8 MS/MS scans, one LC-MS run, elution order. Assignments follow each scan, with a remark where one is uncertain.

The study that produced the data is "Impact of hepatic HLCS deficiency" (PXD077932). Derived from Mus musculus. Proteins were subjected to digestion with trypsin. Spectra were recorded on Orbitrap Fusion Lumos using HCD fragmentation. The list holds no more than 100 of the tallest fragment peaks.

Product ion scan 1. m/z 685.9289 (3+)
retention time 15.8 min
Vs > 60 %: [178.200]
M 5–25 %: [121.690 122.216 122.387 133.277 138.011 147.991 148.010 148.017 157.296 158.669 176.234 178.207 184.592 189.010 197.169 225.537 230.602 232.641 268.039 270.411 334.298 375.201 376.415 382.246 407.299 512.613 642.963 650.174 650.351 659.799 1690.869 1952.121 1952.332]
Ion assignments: no assignments
Call: no peptide assigned

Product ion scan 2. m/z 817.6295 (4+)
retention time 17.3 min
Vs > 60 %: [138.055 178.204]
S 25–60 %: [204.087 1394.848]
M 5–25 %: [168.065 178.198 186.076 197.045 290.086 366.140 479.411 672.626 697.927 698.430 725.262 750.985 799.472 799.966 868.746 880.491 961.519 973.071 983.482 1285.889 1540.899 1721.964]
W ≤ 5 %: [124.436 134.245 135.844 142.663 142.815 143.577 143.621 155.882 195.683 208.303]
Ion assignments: no assignments
Call: unassigned

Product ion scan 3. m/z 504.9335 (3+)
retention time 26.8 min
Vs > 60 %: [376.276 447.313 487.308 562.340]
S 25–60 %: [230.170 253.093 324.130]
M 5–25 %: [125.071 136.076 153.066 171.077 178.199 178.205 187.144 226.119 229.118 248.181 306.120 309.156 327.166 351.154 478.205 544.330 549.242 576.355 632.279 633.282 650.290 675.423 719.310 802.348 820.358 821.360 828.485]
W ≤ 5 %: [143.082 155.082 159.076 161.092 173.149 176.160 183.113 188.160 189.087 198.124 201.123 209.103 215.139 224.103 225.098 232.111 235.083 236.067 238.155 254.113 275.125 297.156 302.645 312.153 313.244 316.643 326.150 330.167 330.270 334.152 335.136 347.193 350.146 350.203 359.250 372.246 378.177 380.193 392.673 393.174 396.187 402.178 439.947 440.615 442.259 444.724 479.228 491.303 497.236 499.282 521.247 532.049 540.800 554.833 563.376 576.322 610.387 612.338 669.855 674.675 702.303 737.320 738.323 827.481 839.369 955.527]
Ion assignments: no assignments
Call: unassigned

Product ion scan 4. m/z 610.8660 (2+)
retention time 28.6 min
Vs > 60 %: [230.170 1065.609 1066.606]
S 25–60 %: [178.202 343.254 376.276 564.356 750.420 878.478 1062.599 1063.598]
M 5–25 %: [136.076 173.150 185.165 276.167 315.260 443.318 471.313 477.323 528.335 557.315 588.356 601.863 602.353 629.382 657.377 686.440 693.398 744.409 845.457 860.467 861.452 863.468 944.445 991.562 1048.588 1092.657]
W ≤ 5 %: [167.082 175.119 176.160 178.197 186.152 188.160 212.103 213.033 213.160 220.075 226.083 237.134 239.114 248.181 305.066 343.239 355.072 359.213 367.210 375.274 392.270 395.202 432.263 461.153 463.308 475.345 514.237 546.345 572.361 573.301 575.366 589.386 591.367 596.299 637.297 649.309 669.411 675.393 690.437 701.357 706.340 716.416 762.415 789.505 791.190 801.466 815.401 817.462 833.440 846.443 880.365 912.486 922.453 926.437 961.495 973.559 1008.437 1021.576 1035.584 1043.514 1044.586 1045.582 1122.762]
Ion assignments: 230.170 [tag ion], 878.478 [y6], 343.254 [b1], 750.420 [y5], 376.276 [y1], 564.356 [y3], 657.377 [b4], 315.260 [a1], 861.452 [y6-NH3], 471.313 [b2], 477.323 [y2], 744.409 [b5], 602.353 [prec-NH3++], 629.382 [a4], 860.467 [y6-H2O], 528.335 [b3], 845.457 [b6], 693.398 [y4], 443.318 [a2], 601.863 [prec-H2O++], 675.393 [y4-H2O], 716.416 [a5], 817.462 [a6], 546.345 [y3-H2O]
Call: [+229.1629]-LQGESTK[+229.1629]
Match confidence: very likely, 85%
Formula: C47[13C]8H95N11[15N]2O17; Share of listed intensity explained: 43%

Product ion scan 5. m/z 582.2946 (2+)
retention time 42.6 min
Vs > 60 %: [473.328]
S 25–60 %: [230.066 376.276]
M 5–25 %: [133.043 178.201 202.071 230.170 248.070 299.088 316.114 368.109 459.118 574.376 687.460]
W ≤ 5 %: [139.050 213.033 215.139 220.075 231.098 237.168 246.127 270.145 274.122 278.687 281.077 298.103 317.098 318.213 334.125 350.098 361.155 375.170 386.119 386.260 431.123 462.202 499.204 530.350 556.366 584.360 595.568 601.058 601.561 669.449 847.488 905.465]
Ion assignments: no assignments
Call: unidentified

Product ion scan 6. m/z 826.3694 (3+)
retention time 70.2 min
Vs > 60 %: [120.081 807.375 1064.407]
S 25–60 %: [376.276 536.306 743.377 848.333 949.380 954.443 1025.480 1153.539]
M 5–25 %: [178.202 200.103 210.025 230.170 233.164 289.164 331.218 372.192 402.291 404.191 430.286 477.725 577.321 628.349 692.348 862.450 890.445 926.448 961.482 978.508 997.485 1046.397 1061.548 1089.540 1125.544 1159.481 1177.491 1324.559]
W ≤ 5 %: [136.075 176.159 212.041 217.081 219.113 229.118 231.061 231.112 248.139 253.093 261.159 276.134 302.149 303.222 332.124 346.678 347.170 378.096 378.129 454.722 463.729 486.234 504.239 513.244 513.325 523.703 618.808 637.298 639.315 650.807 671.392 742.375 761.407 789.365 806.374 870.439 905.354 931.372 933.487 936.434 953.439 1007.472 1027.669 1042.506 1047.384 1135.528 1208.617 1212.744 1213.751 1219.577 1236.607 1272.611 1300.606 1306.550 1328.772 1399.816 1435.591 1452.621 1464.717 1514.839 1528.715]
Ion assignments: no assignments
Call: unidentified

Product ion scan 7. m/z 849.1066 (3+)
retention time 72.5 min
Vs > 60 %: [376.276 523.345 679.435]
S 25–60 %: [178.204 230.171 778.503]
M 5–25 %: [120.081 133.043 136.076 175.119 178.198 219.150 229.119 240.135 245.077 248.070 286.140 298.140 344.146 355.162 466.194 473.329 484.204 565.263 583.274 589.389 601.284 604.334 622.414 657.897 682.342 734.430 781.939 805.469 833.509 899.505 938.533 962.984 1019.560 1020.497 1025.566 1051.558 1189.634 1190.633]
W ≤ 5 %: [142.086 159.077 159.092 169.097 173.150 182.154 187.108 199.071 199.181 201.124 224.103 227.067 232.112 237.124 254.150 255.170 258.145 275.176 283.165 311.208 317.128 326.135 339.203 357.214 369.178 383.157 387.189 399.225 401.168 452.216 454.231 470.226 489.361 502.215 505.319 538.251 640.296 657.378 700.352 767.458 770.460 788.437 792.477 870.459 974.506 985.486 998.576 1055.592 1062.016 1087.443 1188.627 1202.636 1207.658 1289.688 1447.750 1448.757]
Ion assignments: no assignments
Call: unassigned

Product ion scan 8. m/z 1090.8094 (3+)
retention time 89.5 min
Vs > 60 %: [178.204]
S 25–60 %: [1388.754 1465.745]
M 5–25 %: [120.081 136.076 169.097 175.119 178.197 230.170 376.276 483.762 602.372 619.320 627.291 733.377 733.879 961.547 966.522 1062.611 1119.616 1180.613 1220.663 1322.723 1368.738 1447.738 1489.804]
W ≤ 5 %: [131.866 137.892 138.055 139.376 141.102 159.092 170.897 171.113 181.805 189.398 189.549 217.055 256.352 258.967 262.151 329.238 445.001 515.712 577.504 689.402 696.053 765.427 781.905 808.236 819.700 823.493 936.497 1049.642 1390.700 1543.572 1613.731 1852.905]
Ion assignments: no assignments
Call: unknown